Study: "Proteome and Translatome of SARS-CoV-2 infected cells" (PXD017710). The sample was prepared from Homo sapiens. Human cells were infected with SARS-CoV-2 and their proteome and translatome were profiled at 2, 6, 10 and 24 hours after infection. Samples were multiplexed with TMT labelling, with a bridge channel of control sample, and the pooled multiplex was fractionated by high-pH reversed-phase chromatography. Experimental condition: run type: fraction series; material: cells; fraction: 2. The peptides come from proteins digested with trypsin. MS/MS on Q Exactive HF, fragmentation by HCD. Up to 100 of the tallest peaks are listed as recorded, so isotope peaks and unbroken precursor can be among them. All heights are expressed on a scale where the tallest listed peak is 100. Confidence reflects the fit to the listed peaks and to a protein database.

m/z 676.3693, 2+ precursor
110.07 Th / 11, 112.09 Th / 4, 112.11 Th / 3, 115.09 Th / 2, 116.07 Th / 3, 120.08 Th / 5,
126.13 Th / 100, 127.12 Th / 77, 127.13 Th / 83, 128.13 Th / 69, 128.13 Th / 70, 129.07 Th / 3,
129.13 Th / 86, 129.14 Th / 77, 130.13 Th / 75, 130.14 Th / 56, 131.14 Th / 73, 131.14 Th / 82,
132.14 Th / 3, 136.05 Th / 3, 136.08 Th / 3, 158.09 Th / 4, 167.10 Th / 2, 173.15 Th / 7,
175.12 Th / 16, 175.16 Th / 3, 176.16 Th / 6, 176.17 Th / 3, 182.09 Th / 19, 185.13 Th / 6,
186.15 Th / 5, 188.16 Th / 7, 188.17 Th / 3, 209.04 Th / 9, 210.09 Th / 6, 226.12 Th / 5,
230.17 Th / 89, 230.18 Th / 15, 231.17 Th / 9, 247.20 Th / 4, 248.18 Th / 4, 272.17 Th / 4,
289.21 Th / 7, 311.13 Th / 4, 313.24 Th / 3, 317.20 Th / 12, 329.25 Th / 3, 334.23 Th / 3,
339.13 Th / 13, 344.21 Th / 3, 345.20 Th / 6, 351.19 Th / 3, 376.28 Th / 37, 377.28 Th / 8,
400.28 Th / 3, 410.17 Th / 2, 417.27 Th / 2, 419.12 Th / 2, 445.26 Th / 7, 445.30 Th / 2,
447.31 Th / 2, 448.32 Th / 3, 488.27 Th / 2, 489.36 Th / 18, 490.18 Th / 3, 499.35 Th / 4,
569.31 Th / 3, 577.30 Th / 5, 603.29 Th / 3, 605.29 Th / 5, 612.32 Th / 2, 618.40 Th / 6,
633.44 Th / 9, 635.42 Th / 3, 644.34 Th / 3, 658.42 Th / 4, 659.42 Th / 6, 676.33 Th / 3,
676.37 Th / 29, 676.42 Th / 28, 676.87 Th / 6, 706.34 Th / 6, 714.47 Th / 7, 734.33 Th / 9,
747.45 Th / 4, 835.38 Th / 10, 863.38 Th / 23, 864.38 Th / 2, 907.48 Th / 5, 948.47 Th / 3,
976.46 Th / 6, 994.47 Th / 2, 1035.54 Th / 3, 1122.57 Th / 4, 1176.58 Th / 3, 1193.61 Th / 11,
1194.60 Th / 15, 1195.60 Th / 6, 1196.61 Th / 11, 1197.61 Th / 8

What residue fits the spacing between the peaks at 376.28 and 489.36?
The residue matching the gap of 113.08 is leucine or isoleucine (L/I), residue mass 113.08.

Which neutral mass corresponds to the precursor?
Multiplying (m/z − 1.00728) by 2 gives a neutral mass of 1350.724 Da.

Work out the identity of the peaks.
| m/z | ion |
|---|---|
| 376.28 | y(1) |
| 489.36 | y(2) |
| 618.40 | y(3) |
| 747.45 | y(4) |
| 907.48 | y(5) |
| 1035.54 | y(6) |
| 317.20 | b(1) |
| 445.26 | b(2) |
| 605.29 | b(3) |
| 734.33 | b(4) |
| 863.38 | b(5) |
| 976.46 | b(6) |
| 289.21 | a(1) |
| 417.27 | a(2) |
| 577.30 | a(3) |
| 706.34 | a(4) |
| 835.38 | a(5) |
| 948.47 | a(6) |
| 676.37 | prec²⁺ |
| 419.12 | int. C(cam)EE |
| 230.17 | whole tag |
| 126.13 | reporter ion |
| 127.12 | reporter ion |
| 127.13 | reporter ion |
| 128.13 | reporter ion |
| 128.13 | reporter ion |
| 129.13 | reporter ion |
| 129.14 | reporter ion |
| 130.13 | reporter ion |
| 130.14 | reporter ion |
| 131.14 | reporter ion |
| 131.14 | reporter ion |
| 132.14 | reporter ion+i |
| 231.17 | whole tag+i |
| 377.28 | y(1)+i |
| 676.87 | prec²⁺+i |
| 864.38 | b(5)+i |

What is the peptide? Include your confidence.
(tmt)-SQC(cam)EELK(tmt)
Probability: 0.99

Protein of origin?
MORC family CW-type zinc finger protein 3 (MORC3, Q14149), residues 849 to 855.